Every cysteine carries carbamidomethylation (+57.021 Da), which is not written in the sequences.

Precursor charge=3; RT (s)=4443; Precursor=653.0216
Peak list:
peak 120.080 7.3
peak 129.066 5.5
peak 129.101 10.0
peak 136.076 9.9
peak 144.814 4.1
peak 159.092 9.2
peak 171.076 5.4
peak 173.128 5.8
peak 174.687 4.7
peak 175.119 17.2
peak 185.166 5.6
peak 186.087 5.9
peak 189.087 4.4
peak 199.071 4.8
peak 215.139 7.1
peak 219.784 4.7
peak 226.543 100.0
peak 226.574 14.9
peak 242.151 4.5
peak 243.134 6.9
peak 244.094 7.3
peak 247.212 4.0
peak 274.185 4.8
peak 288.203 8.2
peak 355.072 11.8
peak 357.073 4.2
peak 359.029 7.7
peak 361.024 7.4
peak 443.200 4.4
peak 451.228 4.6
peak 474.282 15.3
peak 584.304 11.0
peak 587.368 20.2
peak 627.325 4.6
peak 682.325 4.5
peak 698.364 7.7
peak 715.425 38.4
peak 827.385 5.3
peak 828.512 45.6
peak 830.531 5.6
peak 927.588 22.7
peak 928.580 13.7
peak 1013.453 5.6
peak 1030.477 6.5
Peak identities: y1 (175.119), y2 (288.203), y3 (474.282), y4 (587.368), y5 (715.425), y6 (828.512), y7 (927.588), b10 (1030.477), b2-H2O (199.071), b6-H2O (584.304), b8-H2O (827.385), b9-NH3^2 (443.200), b10-NH3 (1013.453), a2 (189.087), GQ internal (186.087), LQ internal (242.151), NE internal (244.094), immonium W (159.092)
Match: ESGKTVNEGQVLQLWLR
Confidence in the match: high, 90%
Molecular formula: C86H141N25O27 | Error: +0.0 ppm | Matched intensity: 46% | Backbone bonds with an ion: 7 of 16 | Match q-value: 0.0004

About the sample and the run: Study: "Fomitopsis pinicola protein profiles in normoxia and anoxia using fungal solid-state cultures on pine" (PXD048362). Species: Fomitopsis pinicola. For digestion, trypsin was used. Acquisition instrument: Orbitrap Exploris 480.